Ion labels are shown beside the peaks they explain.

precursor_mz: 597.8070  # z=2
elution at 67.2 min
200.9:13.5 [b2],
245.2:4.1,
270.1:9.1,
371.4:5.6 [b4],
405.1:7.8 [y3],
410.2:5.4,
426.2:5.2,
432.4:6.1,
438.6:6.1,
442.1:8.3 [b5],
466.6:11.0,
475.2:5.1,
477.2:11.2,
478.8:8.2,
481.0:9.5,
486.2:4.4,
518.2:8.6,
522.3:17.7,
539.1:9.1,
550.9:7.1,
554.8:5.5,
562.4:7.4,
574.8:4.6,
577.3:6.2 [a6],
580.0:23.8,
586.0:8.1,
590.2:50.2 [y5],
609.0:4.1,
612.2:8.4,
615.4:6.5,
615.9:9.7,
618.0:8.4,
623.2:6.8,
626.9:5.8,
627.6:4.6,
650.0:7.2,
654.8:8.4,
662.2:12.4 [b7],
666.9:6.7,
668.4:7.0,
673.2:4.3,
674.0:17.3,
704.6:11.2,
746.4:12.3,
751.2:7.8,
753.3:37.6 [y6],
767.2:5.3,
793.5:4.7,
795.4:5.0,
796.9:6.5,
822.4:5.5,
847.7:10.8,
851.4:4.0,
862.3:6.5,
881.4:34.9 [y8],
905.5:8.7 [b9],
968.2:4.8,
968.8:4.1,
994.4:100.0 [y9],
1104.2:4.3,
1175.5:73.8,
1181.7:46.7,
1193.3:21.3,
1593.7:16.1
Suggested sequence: SLIGAYGQDDR
Probability: 0.99
Mods: none
Chemical formula: C50H79N15O19
Calculated mass: 1193.5677 Da
Precursor mass error: +26.6 ppm
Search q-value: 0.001
Protein: M18 family aminopeptidase (dnm_052650, A0A975BQI3)
Protein positions: 264-274
Observed mass: 1193.599 Da
Residues whose order the peaks leave open: S1-L2, D10-R11

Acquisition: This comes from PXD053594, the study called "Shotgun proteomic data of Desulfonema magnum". Organism of origin: Desulfonema magnum str. Montpellier. The sample: material: cells; medium: malate; extract: whole-cell lysate, in-solution tryptic digest (shotgun). Proteins were digested with trypsin. The experiment used Bruker Daltonics amaZon series as its mass spectrometer. Expect fragment mass errors of up to 0.5 m/z.